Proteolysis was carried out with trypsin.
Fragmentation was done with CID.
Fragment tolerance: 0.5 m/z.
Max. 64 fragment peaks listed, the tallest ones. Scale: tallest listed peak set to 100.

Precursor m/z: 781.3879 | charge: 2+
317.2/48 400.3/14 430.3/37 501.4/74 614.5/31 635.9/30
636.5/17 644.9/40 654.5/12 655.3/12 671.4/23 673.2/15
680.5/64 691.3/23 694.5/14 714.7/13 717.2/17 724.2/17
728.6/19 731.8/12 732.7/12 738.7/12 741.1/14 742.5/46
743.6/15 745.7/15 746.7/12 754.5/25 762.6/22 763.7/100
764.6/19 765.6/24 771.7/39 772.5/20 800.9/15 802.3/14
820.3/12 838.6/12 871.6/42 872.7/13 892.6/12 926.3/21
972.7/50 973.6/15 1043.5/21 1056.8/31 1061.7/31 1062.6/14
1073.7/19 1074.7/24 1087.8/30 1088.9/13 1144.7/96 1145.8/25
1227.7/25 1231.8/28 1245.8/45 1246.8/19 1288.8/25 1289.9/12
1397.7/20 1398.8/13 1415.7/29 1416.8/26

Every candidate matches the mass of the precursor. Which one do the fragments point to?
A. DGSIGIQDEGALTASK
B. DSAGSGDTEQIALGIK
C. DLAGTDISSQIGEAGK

B, which is DSAGSGDTEQIALGIK. Matched b and y ions by option: 6 for A, 19 for B and 2 for C.

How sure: 0.99
Marked peaks: 1144.7 y_11+ | 501.4 y_5+ | 680.5 y_14++ | 972.7 y_9+ | 317.2 y_3+ | 742.5 y_7+ | 1245.8 b_13+ | 871.6 y_8+ | 644.9 y_13++ | 430.3 y_4+ | 614.5 y_6+ | 1061.7 b_11+ | 1087.8 y_10+ | 1415.7 b_15+ | 1231.8 y_12+ | 1416.8 b_15+ M+1 | 1145.8 y_11+ M+1 | 1288.8 y_13+ | 1227.7 b_13-H2O+ | 691.3 b_8+ | 1043.5 b_11-H2O+ | 1397.7 b_15-H2O+ | 1246.8 b_13+ M+1 | 724.2 y_15++ | 673.2 b_8-H2O+ | 973.6 y_9+ M+1 | 743.6 y_7+ M+1 | 400.3 b_5-H2O+ | 1062.6 b_11+ M+1 | 872.7 y_8+ M+1 | 1088.9 y_10+ M+1 | 1289.9 y_13+ M+1 | 820.3 b_9+